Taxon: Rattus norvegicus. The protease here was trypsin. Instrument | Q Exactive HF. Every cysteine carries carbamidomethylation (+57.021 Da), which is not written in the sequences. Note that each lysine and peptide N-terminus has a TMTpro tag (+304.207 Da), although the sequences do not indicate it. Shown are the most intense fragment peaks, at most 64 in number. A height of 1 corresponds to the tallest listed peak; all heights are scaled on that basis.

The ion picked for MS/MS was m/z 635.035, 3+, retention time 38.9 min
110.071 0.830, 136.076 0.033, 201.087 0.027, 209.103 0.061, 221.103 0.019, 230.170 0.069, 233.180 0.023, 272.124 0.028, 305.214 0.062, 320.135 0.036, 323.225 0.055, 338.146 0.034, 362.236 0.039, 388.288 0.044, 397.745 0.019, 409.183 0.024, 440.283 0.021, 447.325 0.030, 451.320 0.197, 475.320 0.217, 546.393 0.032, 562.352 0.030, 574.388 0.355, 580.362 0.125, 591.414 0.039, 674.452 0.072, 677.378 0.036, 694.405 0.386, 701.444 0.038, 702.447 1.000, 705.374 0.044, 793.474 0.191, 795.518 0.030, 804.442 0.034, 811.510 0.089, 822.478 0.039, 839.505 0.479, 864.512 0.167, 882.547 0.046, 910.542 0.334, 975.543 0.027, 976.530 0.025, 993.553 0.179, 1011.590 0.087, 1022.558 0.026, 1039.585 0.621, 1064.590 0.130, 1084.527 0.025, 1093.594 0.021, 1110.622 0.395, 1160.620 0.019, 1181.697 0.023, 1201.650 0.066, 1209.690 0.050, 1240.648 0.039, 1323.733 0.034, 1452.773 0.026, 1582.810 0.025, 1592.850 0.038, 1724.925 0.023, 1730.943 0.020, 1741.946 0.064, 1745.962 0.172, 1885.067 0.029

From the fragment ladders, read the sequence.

Charge 3+ and m/z 635.035 put the neutral mass of the precursor at 1902.083 Da.

y ladder as read from the C-terminus, with water plus a proton (19.018) as the base:
y1 451.320: +432.302 = K(+304.21)
y2 580.362: +129.042 = E
y3 694.405: +114.043 = N
y4 793.474: +99.069 = V
y5 864.512: +71.038 = A
y6 993.553: +129.041 = E
y7 1064.590: +71.037 = A
y8 1201.650: +137.060 = H
Between the last y ion and the whole peptide (MH+): 701.44 = a gap, not read here

The b ions, taken from the N-terminus, build up from a proton (1.007):
b1 362.236: +361.229 = G with the terminal +304.21
b2 475.320: +113.084 = L/I
b3 574.388: +99.068 = V
b4 702.447: +128.059 = Q
b5 839.505: +137.058 = H
b6 910.542: +71.037 = A
b7 1039.585: +129.043 = E
b8 1110.622: +71.037 = A
b9 1209.690: +99.068 = V
b10 1323.733: +114.043 = N
b11 1452.773: +129.040 = E
Remainder from the last b ion to MH+ minus water: 432.31 = K(+304.21)

The spectrum is assigned to GLVQHAEAVNEK, calculated mass 1902.082 Da. Telling L from I takes more than these masses.

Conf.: high, 99%
Identified fragments: 110.071 is Imm-H; 201.087 is int. AE; 209.103 is int. HA; 272.124 is int. AEA; 305.214 is tag ion; 320.135 is int. HAE-H2O; 338.146 is int. HAE; 362.236 is b1; 409.183 is int. HAEA; 447.325 is a2; 451.320 is y1; 475.320 is b2; 546.393 is a3; 562.352 is y2-H2O; 574.388 is b3; 580.362 is y2; 674.452 is a4; 677.378 is y3-NH3; 694.405 is y3; 702.447 is b4; 793.474 is y4; 811.510 is a5; 822.478 is b5-NH3; 839.505 is b5; 864.512 is y5; 882.547 is a6; 910.542 is b6; 975.543 is y6-H2O; 976.530 is y6-NH3; 993.553 is y6; 1011.590 is a7; 1022.558 is b7-NH3; 1039.585 is b7; 1064.590 is y7; 1093.594 is b8-NH3; 1110.622 is b8; 1181.697 is a9; 1201.650 is y8; 1209.690 is b9; 1323.733 is b10; 1452.773 is b11